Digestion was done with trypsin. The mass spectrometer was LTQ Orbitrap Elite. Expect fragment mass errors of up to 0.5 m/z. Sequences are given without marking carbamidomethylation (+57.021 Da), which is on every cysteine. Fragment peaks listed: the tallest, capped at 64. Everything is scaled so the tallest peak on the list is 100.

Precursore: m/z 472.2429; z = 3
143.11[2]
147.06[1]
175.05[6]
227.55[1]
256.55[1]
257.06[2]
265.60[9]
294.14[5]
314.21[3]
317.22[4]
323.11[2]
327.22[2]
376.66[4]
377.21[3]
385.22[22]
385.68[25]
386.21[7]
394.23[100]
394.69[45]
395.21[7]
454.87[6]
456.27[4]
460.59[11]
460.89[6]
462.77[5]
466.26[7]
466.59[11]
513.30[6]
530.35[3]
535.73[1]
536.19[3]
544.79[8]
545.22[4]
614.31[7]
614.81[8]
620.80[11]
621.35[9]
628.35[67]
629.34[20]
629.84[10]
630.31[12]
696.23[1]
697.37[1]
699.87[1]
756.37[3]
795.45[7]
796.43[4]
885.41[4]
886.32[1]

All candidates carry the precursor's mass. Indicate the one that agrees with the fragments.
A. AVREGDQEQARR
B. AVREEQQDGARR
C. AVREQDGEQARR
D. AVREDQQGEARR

A, namely AVREGDQEQARR.

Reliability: 0.99
Explained peaks: 175.05: y1 | 265.60: y4(2+) | 314.21: y2-NH3 | 327.22: b3 | 385.22: y3-NH3 or y6-H2O(2+) | 394.23: y6(2+) | 456.27: b4 | 466.59: precursor-H2O(3+) | 530.35: y4 | 544.79: y9(2+) | 620.80: b11(2+) | 628.35: b6 | 629.34: b6+i | 756.37: b7 | 885.41: b8 | 886.32: b8+i